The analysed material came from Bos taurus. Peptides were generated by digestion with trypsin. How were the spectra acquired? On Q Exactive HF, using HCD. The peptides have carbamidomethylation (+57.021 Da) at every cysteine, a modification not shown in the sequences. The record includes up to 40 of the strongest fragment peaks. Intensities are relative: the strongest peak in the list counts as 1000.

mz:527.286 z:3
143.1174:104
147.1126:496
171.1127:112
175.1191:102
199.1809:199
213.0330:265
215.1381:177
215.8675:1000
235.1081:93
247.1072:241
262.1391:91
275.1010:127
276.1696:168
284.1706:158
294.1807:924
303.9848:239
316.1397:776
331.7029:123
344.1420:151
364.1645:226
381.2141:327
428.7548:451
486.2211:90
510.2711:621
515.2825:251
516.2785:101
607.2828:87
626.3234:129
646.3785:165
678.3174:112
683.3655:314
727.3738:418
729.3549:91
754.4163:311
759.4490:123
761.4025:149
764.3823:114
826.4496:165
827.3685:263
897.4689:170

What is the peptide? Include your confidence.
KLTGDPAAVTNDIHK
Conf.: 99%

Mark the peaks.
147.1126 is y1; 727.3738 is y6; 683.3655 is b7; 754.4163 is b8; 515.2825 is b5; 897.4689 is y8; 826.4496 is y7; 284.1706 is y2; 626.3234 is y5

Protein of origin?
Dystroglycan 1 (DAG1, O18738), residues 611 to 625.